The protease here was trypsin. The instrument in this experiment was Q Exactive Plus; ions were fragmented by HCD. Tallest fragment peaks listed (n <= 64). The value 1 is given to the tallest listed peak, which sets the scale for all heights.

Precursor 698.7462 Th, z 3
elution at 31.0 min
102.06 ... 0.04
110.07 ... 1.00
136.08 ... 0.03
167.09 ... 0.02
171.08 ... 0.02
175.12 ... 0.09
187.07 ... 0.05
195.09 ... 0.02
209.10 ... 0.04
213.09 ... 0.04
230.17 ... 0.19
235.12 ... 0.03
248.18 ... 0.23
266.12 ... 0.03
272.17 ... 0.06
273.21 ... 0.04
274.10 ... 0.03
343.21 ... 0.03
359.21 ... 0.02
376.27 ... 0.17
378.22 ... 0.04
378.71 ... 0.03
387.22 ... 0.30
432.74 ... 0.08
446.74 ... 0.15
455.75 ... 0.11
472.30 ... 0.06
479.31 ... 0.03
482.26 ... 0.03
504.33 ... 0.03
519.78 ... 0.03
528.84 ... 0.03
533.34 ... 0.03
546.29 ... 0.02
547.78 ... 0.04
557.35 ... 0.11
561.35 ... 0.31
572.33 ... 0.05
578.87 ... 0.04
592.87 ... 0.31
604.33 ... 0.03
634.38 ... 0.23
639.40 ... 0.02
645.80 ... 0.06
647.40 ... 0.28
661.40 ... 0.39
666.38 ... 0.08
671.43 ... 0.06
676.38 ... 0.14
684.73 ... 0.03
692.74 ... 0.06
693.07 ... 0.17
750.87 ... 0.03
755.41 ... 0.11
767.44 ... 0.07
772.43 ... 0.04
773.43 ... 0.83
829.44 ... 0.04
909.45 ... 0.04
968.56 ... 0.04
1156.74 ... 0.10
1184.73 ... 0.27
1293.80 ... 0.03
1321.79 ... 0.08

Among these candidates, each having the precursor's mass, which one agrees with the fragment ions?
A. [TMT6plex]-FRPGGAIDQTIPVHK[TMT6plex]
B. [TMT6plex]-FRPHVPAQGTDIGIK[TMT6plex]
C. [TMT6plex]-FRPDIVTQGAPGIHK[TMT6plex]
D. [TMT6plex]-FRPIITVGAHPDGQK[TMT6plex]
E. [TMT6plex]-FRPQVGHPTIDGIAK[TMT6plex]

The peptide is [TMT6plex]-FRPIITVGAHPDGQK[TMT6plex] (D). Match counts for b and y ions: 2 for A, 3 for B, 2 for C, 17 for D and 2 for E.

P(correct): 99%
Labelled peaks: y1 at 376.27, y2 at 504.33, y3 at 561.35, y4 at 676.38, y5 at 773.43, y5²⁺ at 387.22, y6²⁺ at 455.75, y8²⁺ at 519.78, b2 at 533.34, b6²⁺ at 479.31, b7²⁺ at 528.84, b8²⁺ at 557.35, b9 at 1184.73, b9²⁺ at 592.87, b10 at 1321.79, b10²⁺ at 661.40, b12²⁺ at 767.44, y5-H2O²⁺ at 378.22, y5-NH3²⁺ at 378.71, y6-H2O²⁺ at 446.74, a9 at 1156.74, a10 at 1293.80, parent-H2O³⁺ at 692.74, parent-NH3³⁺ at 693.07, int. AH at 209.10, int. PD at 213.09, int. HP at 235.12, int. GAH at 266.12, imm H at 110.07, cleaved tag at 230.17